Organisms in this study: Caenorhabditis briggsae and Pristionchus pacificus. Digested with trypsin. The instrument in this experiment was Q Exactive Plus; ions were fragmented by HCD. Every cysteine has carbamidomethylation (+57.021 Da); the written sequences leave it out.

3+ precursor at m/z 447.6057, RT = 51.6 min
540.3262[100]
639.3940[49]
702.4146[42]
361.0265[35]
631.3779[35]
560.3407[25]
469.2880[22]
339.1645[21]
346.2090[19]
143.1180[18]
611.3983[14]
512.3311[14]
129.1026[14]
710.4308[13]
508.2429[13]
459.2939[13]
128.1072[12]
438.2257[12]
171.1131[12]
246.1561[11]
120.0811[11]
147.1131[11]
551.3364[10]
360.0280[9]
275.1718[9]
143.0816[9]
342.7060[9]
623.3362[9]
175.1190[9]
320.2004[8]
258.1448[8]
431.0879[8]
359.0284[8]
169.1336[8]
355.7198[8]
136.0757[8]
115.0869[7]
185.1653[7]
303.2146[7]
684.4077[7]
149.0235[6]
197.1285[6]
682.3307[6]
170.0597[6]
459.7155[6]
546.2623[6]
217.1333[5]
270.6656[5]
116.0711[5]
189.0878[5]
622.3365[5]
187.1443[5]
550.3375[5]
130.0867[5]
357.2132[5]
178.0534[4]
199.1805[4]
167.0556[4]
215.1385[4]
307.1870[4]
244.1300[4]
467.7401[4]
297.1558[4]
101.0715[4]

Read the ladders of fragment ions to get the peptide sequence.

The precursor m/z of 447.6057 at charge 3+ translates to a neutral mass of 1339.795 Da.

y series, C-terminal residue first, counted from water plus a proton (19.018):
y1 147.1131: +128.0953 = K
y2 275.1718: +128.0587 = Q
y3 346.2090: +71.0372 = A
y4 459.2939: +113.0849 = L/I
y5 560.3407: +101.0468 = T
y6 631.3779: +71.0372 = A
y7 702.4146: +71.0367 = A
MH+ exceeds the last y ion by 638.39, corresponding to an unread stretch

b-ion ladder, read starting at the N-terminus, from a single proton (1.007):
b? 469.2880: +468.2807 = an unread stretch
b? 540.3262: +71.0382 = A
b? 639.3940: +99.0678 = V
b? 710.4308: +71.0368 = A

So far the sequence reads (468.2807 Da)AVAATLAQK, with masses in place of the unread parts. Read L as L or I.

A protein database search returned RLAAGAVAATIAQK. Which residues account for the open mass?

RLAAG accounts for the 468.2807 gap (calc. 468.281).
Peptide mass: 1339.794 Da (calculated).

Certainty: 99%
Fragment annotation: 540.3262 [b6] | 639.3940 [b7] | 702.4146 [y7] | 631.3779 [y6] | 560.3407 [y5] | 469.2880 [b5] | 346.2090 [y3] | 143.1180 [internal AV-CO] | 611.3983 [a7] | 512.3311 [a6] | 129.1026 [y1-H2O] | 710.4308 [b8] | 459.2939 [y4] | 171.1131 [internal AV] | 147.1131 [y1] | 275.1718 [y2] | 143.0816 [internal AA] | 342.7060 [y7-H2O(2+)] | 320.2004 [b7(2+)] | 258.1448 [y2-NH3] | 355.7198 [b8(2+)] | 115.0869 [internal AA-CO] | 684.4077 [y7-H2O] | 197.1285 [internal TI-H2O] | 270.6656 [b6(2+)] | 187.1443 [internal TI-CO] | 130.0867 [y1-NH3] | 357.2132 [internal AATI] | 215.1385 [internal TI] | 307.1870 [y6-H2O(2+)] | 244.1300 [internal AAT] | 101.0715 [imm(Q)]